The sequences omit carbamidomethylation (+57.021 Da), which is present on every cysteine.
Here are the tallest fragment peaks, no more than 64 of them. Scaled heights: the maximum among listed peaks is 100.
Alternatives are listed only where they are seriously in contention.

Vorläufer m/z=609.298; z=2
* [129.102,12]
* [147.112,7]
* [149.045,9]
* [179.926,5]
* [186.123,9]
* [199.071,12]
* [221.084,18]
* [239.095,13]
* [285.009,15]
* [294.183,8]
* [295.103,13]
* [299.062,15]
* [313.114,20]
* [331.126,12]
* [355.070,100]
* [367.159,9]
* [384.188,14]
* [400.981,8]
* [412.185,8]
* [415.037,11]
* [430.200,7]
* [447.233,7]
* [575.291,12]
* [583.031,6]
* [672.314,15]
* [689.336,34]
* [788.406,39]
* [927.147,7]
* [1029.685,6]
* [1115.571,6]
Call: ESNVVNQH(ox)FK
Estimated confidence: strong, 90%
Mods: oxidation on H8; Molecular formula: C52H80N16O18; Share of listed intensity explained: 42%; Backbone bonds with an ion: 7 of 9; Neutral mass: 1216.581 Da
Fragment annotation: 147.112 (y1) | 294.183 (y2) | 447.233 (y3) | 575.291 (y4) | 689.336 (y5) | 788.406 (y6) | 331.126 (b3) | 430.200 (b4) | 129.102 (y1-H2O) | 672.314 (y5-NH3) | 199.071 (b2-H2O) | 313.114 (b3-H2O) | 412.185 (b4-H2O)

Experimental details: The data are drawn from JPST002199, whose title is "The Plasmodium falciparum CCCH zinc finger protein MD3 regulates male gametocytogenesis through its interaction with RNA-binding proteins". BioID proximity labelling in gametocytes, streptavidin enrichment of biotinylated proteins, then LC-MS/MS proteomics. Experimental condition: organism: Plasmodium falciparum. Proteolysis was carried out with trypsin. Fragmentation by HCD.